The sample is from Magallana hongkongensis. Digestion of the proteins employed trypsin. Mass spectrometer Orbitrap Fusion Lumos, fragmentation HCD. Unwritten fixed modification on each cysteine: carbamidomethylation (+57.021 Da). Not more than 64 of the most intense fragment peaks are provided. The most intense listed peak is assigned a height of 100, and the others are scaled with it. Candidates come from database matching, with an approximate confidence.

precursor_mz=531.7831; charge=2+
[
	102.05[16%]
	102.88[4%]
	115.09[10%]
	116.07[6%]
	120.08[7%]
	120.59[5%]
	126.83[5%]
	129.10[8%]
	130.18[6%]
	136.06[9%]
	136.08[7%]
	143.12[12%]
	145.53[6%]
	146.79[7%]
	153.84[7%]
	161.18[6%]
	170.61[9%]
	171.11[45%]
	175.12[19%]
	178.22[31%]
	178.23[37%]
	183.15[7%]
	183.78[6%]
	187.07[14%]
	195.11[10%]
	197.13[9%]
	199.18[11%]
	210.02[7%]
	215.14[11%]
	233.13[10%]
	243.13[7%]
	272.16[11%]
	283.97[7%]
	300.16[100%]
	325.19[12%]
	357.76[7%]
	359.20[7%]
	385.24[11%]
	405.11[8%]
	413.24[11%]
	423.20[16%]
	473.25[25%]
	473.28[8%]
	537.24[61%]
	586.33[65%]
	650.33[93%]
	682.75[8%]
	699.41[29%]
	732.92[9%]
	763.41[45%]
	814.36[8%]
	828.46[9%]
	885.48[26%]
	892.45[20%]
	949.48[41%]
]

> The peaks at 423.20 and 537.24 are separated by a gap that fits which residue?
Taking the difference yields 114.04, in agreement with asparagine (N), residue mass 114.04.

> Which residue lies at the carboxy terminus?
Arginine [R].

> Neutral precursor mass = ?
Result 1061.552 Da; calc: (m/z − 1.00728) × 2.

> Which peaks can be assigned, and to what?
ion	m/z
immonium E	102.05
a2	143.12
b2	171.11
y1	175.12
GE internal	187.07
EI-CO internal	215.14
EI internal	243.13
a3	272.16
b3	300.16
y3-CH4SO	359.20
a4	385.24
b4	413.24
y3	423.20
y4-CH4SO	473.25
y4	537.24
y5-CH4SO	586.33
y5	650.33
y6-CH4SO	699.41
y6	763.41
y8-CH4SO	885.48
y7	892.45
y8	949.48

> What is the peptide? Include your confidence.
{"LGEIINTM[+15.9949]R": "99%"}

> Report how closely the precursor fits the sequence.
The error is -2.1 ppm relative to the theoretical m/z of 531.7842.

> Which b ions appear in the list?
b2, b3 and b4.

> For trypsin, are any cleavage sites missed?
No.